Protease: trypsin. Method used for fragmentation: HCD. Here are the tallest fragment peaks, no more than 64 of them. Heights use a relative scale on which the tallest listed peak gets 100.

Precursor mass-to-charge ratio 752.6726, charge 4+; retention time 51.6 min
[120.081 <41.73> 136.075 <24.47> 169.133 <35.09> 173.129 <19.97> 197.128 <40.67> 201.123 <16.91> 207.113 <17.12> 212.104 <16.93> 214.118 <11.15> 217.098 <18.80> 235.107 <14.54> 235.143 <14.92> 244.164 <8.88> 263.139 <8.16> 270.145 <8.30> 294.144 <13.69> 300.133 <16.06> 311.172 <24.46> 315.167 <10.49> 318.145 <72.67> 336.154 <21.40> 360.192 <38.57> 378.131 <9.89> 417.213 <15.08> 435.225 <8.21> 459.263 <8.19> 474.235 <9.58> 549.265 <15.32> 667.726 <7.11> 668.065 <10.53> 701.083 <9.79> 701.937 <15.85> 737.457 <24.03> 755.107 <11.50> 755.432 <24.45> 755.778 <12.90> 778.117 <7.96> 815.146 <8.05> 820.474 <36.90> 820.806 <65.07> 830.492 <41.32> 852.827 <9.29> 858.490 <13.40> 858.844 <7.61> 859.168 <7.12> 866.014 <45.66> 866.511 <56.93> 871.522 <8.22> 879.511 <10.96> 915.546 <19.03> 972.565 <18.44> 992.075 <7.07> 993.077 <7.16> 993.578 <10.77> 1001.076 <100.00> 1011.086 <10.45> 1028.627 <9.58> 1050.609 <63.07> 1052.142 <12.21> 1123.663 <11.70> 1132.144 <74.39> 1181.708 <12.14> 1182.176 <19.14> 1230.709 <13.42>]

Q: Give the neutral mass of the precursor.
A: 3006.661 Da. Working: subtract the proton mass 1.00728 from the m/z, then multiply by 4.

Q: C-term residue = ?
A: K, that is, lysine.

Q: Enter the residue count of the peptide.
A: 27 amino acid residues.

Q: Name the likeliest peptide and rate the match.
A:
1. FSTVNPVYVGNVAWAHILALRALRDPK, high

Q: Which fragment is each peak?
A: 120.08 -> immonium F, 136.08 -> immonium Y, 169.13 -> internal PV-CO, 173.13 -> internal TV-CO, 197.13 -> internal PV, 201.12 -> internal TV, 207.11 -> a_2, 212.10 -> internal NP, 214.12 -> internal VN, 217.10 -> b_2-H2O, 235.11 -> b_2, 235.14 -> internal VY-CO, 244.16 -> y_2, 263.14 -> internal VY, 311.17 -> internal VNP, 315.17 -> internal TVN, 318.15 -> b_3-H2O, 336.15 -> b_3, 360.19 -> internal PVY, 417.21 -> b_4-H2O, 435.23 -> b_4, 459.26 -> internal PVYV, 474.24 -> internal NPVY, 549.27 -> b_5, 667.73 -> y_18(3+), 668.07 -> y_18(3+) 13C, 701.94 -> y_12(2+), 737.46 -> y_13(2+), 755.11 -> y_20(3+), 820.47 -> y_22(3+), 820.81 -> y_22(3+) 13C, 830.49 -> y_14(2+), 858.49 -> y_23(3+), 866.01 -> y_15(2+), 866.51 -> y_15(2+) 13C, 915.55 -> y_16(2+), 972.57 -> y_17(2+), 992.08 -> y_18-H2O(2+), 1001.08 -> y_18(2+), 1050.61 -> y_19(2+), 1132.14 -> y_20(2+)